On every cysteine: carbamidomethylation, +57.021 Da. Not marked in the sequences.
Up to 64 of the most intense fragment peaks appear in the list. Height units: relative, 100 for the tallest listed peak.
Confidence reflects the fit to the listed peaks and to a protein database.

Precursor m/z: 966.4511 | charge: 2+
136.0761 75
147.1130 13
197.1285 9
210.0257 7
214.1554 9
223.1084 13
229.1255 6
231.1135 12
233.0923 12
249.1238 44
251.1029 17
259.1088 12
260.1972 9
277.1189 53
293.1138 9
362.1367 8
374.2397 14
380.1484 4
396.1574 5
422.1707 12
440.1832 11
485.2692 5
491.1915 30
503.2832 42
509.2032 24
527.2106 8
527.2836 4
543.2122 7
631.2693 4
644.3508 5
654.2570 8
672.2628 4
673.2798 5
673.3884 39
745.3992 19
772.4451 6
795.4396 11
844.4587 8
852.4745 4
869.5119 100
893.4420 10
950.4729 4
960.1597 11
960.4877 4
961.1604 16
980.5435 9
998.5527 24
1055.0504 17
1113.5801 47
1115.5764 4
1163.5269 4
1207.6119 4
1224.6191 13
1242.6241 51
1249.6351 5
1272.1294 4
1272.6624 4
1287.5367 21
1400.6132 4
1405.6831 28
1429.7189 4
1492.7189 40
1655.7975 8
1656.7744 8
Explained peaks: {"y_1 +K": 147.1130, "y_2 +L": 260.1972, "y_3 +N": 374.2397, "y_4 +E": 503.2832, "y_6 +GI": 673.3884, "y_8 +PV": 869.5119, "y_9 +E": 998.5527, "y_10 +N[+0.9840]": 1113.5801, "y_11 +E": 1242.6241, "y_12 +Y": 1405.6831, "y_13 +S": 1492.7189, "b_2 +EF": 277.1189, "b_3 +Y": 440.1832, "b_4 +S": 527.2106, "y_4-H2O": 485.2692, "y_9-H2O": 980.5435, "y_11-H2O": 1224.6191, "b_2-H2O": 259.1088, "b_3-H2O": 422.1707, "b_4-H2O": 509.2032, "b_5-H2O": 672.2628, "a_2": 249.1238, "internal PV": 197.1285, "internal YS-CO": 223.1084, "internal YS-H2O": 233.0923, "internal YS": 251.1029, "internal YE": 293.1138, "internal SYE-H2O": 362.1367, "internal SYE": 380.1484, "internal YSYE": 543.2122, "imm(Y)": 136.0761}
Candidate: EFYSYEN[+0.9840]EPVGIENLK (99%)
Formula: C88H126N18O31; Calculated mass: 1930.8836 Da; Mass error: +2.1 ppm; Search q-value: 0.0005; From protein: Microsomal triglyceride transfer protein large subunit (Mttp, O08601); Location: 134-149; Neutral mass: 1930.888 Da; Residues whose order the peaks leave open: E1-F2, P9-V10, G11-I12

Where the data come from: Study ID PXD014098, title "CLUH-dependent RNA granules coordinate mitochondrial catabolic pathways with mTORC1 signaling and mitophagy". Sample origin: Mus musculus. Experimental condition: material: primary hepatocytes; genotype: liver-specific Cluh knockout. Peptides were produced with trypsin as the protease. The measurements used Q Exactive as the mass spectrometer and HCD for fragmentation.